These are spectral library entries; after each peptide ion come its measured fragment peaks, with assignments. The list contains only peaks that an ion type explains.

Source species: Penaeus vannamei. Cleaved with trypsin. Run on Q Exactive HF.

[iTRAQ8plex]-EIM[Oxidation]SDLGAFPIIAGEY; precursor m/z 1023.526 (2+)
136.076 : 20 "immonium Y"
182.081 : 31 "y1"
258.109 : 28 "int(AGE)"
293.113 : 37 "y2-H2O"
324.227 : 43 "int(PII)"
371.192 : 16 "int(IAGE)"
434.249 : 54 "b1"
547.333 : 37 "b2"
581.328 : 18 "int(PIIAGE)"
694.371 : 20 "b3"
762.402 : 16 "y7"
832.428 : 16 "b5-CH4SO"
896.428 : 43 "b5"
1009.516 : 20 "b6"
1066.529 : 32 "b7"
1073.576 : 25 "b8-CH4SO"
1137.570 : 100 "b8"
1220.639 : 19 "b9-CH4SO"
1284.636 : 84 "b9"
Conf.: high, 99%

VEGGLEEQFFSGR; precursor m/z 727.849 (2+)
102.056 : 40 "immonium E"
175.119 : 84 "y1"
201.124 : 100 "a2"
229.118 : 54 "b2"
466.242 : 41 "y4"
613.311 : 36 "y5"
741.372 : 46 "y6"
870.410 : 59 "y7"
999.453 : 67 "y8"
1226.579 : 86 "y11"
Conf.: high, 99%